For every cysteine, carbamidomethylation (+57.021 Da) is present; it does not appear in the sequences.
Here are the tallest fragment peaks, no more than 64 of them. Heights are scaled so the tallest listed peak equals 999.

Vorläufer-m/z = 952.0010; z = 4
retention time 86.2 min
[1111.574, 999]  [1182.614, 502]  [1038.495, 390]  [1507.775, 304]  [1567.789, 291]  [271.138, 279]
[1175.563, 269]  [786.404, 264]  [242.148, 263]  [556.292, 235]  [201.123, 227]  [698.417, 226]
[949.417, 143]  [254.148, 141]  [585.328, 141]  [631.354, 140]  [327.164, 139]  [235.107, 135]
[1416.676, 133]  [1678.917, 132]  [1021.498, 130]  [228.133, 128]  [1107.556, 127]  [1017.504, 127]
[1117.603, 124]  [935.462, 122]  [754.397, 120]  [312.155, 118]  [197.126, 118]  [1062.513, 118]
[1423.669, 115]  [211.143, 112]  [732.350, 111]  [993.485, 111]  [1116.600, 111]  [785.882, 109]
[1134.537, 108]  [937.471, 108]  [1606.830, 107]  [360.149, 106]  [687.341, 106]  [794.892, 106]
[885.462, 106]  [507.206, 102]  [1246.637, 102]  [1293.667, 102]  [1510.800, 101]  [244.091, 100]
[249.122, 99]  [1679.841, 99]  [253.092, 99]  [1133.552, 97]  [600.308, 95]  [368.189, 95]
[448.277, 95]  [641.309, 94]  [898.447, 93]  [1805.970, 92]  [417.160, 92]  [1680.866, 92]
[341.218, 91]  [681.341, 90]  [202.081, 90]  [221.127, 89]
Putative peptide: LAFGQTVSVDDIPTAGISNIQAVDFEYAALLHSTIK (confidence 60%); or another sequence or form (confidence 40%)
Precursor neutral mass: 3803.975 Da
Explained peaks:
y4+: 448.277
y5+: 585.328
b6-H2O+: 600.308
y6+: 698.417
y13++: 754.397
b8-H2O+: 786.404
b11+: 1133.552
b12+: 1246.637
y13+: 1507.775
y14+: 1606.830
y16+: 1805.970

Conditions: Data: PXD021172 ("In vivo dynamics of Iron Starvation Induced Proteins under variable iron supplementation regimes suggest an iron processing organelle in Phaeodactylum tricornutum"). Taxon: Phaeodactylum tricornutum. Sample conditions: material: cells. enzyme=trypsin. Acquired on Q Exactive Plus.